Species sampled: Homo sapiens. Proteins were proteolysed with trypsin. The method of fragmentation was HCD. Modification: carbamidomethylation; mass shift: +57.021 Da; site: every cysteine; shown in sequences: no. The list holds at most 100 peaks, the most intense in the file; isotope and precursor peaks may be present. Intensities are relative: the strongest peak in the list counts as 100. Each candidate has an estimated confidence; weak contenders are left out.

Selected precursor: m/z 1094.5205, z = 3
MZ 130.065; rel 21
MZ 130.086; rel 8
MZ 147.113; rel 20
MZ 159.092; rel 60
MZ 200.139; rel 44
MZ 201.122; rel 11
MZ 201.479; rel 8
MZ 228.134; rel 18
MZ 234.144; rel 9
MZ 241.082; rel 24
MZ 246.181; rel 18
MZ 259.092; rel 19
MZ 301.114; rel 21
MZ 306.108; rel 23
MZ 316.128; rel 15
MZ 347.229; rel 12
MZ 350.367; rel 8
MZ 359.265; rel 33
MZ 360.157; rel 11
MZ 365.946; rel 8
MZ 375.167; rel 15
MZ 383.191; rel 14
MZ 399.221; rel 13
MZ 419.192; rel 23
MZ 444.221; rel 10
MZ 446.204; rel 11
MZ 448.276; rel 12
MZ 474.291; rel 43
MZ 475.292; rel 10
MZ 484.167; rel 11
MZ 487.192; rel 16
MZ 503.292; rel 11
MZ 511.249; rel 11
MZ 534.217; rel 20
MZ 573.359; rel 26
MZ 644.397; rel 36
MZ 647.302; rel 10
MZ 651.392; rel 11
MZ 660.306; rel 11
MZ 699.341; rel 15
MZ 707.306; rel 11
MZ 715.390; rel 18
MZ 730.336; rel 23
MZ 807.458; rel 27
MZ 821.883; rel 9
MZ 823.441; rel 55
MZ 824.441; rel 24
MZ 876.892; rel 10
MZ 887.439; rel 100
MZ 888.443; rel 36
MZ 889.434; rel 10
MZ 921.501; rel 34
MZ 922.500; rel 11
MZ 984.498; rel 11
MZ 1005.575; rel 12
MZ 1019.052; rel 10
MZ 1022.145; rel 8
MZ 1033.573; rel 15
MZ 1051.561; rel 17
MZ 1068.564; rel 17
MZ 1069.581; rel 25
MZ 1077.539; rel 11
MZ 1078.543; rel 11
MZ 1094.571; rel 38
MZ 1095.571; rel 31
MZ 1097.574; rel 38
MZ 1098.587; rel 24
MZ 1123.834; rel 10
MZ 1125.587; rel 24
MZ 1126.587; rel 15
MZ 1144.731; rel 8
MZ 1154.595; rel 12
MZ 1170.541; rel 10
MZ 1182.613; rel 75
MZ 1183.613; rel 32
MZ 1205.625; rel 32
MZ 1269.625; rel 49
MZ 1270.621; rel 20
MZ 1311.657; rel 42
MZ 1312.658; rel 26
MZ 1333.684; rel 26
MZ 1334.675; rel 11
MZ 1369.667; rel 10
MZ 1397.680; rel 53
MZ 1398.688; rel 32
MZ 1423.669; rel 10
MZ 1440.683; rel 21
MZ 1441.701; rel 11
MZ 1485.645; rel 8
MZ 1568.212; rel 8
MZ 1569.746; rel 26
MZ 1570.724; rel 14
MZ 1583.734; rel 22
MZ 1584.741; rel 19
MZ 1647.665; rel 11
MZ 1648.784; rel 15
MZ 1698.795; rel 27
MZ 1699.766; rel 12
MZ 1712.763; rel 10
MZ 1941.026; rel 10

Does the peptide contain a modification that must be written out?
Yes. On the peptide: oxidation on M3.

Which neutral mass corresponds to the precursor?
Subtract 1.00728 from the m/z and multiply the result by 3: 3280.540 Da.

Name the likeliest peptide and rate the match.
1. NIM(+15.99)ALRGDPIGDQWEEEEGGFNYAVDLVK: 99%

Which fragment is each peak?
y1-NH3 = 130.086; y1 = 147.113; imm(W) = 159.092; a2 = 200.139; b2 = 228.134; int. EE-H2O = 241.082; y2 = 246.181; int. EE = 259.092; int. GDQ = 301.114; int. WE = 316.128; y3 = 359.265; b3 = 375.167; int. GDPI = 383.191; int. AVDL = 399.221; b8^2+ = 444.221; b4 = 446.204; y4 = 474.291; y4 isotope = 475.292; int. GDQW = 487.192; int. PIGDQ = 511.249; y5 = 573.359; y6 = 644.397; b6-CH4SO = 651.392; b13^2+ = 699.341; b6 = 715.390; y7 = 807.458; b8-CH4SO = 823.441; b8-CH4SO isotope = 824.441; b8 = 887.439; b8 isotope = 888.443; y8 = 921.501; y8 isotope = 922.500; b9 = 984.498; b10-CH4SO = 1033.573; y9 = 1068.564; a10 = 1069.581; b10 = 1097.574; y10 = 1125.587; y10 isotope = 1126.587; b11 = 1154.595; y11 = 1182.613; y11 isotope = 1183.613; b12-CH4SO = 1205.625; b12 = 1269.625; b12 isotope = 1270.621; y12 = 1311.657; y12 isotope = 1312.658; b13-CH4SO = 1333.684; b13 = 1397.680; b13 isotope = 1398.688; y13-NH3 = 1423.669; y13 = 1440.683; b28^2+ = 1568.212; y14 = 1569.746; y15 = 1698.795

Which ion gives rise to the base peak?
Assignment for m/z 887.439: b8, i.e. the first 8 residues (NIMALRGD), charge 1+.

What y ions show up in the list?
y1, y2, y3, y4, y5, y6, y7, y8, y9, y10, y11, y12, y13, y14 and y15.